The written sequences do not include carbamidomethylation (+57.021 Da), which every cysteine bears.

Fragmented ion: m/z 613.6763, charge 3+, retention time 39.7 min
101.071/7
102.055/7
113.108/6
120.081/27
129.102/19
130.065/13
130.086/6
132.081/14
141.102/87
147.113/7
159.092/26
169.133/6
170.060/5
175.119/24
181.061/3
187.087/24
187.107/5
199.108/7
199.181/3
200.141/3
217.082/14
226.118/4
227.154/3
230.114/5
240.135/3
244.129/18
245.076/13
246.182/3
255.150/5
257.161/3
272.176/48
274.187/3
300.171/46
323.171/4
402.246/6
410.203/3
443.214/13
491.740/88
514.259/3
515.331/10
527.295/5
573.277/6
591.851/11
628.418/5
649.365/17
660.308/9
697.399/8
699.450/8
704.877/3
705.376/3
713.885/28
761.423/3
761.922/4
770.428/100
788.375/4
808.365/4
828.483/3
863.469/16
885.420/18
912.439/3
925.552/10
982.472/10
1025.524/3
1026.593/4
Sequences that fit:
1) LWLEDRTPEALLQVR [almost certain]
Elemental formula: C83H135N23O24 | Calculated monoisotopic mass: 1838.0050 Da | Error: +1.1 ppm | Share of listed intensity explained: 49% | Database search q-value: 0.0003 | Source protein: Platelet glycoprotein IX (GP9, P14770) | Location: 98-112 | Residues the ladder does not order: P8-E9
Explained peaks: y1 175.119 | y2 274.187 | y3 402.246 | y4 515.331 | y5 628.418 | y6 699.450 | y8 925.552 | y9 1026.593 | y10²⁺ 591.851 | y11²⁺ 649.365 | y12²⁺ 713.885 | y13²⁺ 770.428 | y14²⁺ 863.469 | b2 300.171 | y2-NH3 257.161 | y12-H2O²⁺ 704.877 | y12-NH3²⁺ 705.376 | y13-H2O²⁺ 761.423 | a2 272.176 | internal TP 199.108 | internal ED-CO 217.082 | internal ED 245.076 | internal LEDR 514.259 | imm Q 101.071 | imm E 102.055 | imm W 159.092 | y13-H2O²⁺ isotope 761.922

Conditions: Sample from Homo sapiens. Recorded for this sample: material: HDL from plasma; clinical group: hemodialysis, non-diabetic. The sample was digested using trypsin. Data acquired on Q Exactive.